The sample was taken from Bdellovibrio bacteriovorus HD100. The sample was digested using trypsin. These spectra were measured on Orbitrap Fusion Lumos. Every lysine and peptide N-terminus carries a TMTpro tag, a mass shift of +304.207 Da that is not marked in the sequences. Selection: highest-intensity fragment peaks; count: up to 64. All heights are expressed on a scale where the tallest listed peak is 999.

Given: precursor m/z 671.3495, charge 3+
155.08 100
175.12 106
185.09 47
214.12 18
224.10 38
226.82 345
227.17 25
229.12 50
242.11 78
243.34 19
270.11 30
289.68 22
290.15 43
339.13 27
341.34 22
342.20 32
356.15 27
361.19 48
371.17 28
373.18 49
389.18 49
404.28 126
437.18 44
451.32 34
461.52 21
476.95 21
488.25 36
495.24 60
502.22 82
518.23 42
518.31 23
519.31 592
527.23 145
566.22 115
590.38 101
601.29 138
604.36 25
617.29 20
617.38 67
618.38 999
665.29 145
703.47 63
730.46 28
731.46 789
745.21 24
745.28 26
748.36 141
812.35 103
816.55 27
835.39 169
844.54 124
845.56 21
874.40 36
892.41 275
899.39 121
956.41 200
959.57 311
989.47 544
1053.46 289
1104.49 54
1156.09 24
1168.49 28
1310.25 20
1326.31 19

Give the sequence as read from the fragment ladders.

Neutral precursor mass: 2011.027 Da, from m/z 671.3495 at charge 3+.

y-ion series, C-terminus onward, starting at 19.018 (water plus a proton):
y1 175.12: +156.10 = R
y2 290.15: +115.03 = D
y3 437.18: +147.03 = M(+15.99)
y4 566.22: +129.04 = E
y5 665.29: +99.07 = V
y6 812.35: +147.06 = F
y7 899.39: +87.04 = S
y8 956.41: +57.02 = G
y9 1053.46: +97.05 = P
y10 1168.49: +115.03 = D
Subtracting the last y ion from MH+: 843.54 = a gap (residues unknown)

b-ion series, N-terminus onward, starting at 1.007 (a proton):
b1 404.28: +403.27 = V with the terminal +304.21
b2 519.31: +115.03 = D
b3 618.38: +99.07 = V
b4 731.46: +113.08 = L/I
b5 844.54: +113.08 = L/I
b6 959.57: +115.03 = D

VDVLLDPGSFVEM[Oxidation]DR matches; calculated mass 2011.026 Da. The steps do not tell L from I, so the letters chosen there are not shown by the ladders.

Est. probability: 99%
Labelled peaks: 175.12 y1, 290.15 y2, 437.18 y3, 566.22 y4, 665.29 y5, 812.35 y6, 899.39 y7, 956.41 y8, 1053.46 y9, 527.23 y9^2, 1168.49 y10, 404.28 b1, 519.31 b2, 618.38 b3, 731.46 b4, 844.54 b5, 959.57 b6, 373.18 y3-CH4SO, 502.22 y4-CH4SO, 601.29 y5-CH4SO, 748.36 y6-CH4SO, 835.39 y7-CH4SO, 892.41 y8-CH4SO, 989.47 y9-CH4SO, 495.24 y9-CH4SO^2, 518.23 y9-H2O^2, 1104.49 y10-CH4SO, 590.38 a3, 703.47 a4, 816.55 a5, 155.08 PG internal, 224.10 PGS-H2O internal, 227.17 LL internal, 229.12 LD internal, 242.11 PGS internal, 270.11 DPG internal, 342.20 LLD internal, 389.18 PGSF internal, 488.25 PGSFV internal, 617.29 PGSFVE internal